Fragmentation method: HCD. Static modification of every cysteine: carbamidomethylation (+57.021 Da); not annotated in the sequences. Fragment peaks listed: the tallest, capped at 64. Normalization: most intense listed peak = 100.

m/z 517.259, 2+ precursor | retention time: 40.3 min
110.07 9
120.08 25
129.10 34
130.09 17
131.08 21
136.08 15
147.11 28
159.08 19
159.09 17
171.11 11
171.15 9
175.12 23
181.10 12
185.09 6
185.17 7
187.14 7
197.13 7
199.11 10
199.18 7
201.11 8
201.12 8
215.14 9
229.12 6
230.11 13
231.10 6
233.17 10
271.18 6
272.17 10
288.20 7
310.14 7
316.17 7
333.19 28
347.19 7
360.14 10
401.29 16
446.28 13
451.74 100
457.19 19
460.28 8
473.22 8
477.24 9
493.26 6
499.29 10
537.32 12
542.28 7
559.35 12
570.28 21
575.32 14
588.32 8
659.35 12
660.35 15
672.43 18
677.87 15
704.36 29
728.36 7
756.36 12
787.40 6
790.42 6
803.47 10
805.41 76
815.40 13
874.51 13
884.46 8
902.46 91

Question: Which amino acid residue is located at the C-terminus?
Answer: Lysine (K).

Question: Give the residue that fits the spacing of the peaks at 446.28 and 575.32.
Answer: Gap of 129.04 observed, consistent with residue mass 129.04 for glutamate (E).

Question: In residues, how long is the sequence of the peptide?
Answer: A total of 8 residues.

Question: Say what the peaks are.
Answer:
129.10	y1-H2O
130.09	y1-NH3
147.11	y1
159.09	imm W
171.11	int. PT-CO
181.10	int. PT-H2O
199.11	int. PT
201.11	a2
231.10	int. TE
316.17	y2-NH3
333.19	y2
360.14	int. TEE
446.28	y3
451.74	y7^2+
457.19	int. PTEE
473.22	int. TEEL
570.28	int. PTEEL
575.32	y4
704.36	y5
756.36	int. PTEELW
787.40	y6-H2O
805.41	y6
884.46	y7-H2O
902.46	y7

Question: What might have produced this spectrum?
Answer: MPTEELWK - 99%

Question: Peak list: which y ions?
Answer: y1, y2, y3, y4, y5, y6 and y7.

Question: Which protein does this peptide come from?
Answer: Insulin-like peptide INSL5 (INSL5, Q9Y5Q6), residues 98 to 105.

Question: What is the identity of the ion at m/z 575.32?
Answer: The peak at m/z 575.32 comes from y4, that is, the last 4 residues (ELWK), charge 1+.

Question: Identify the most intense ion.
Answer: Peak m/z 451.74 -> y7^2+: the last 7 residues (PTEELWK), charge 2+.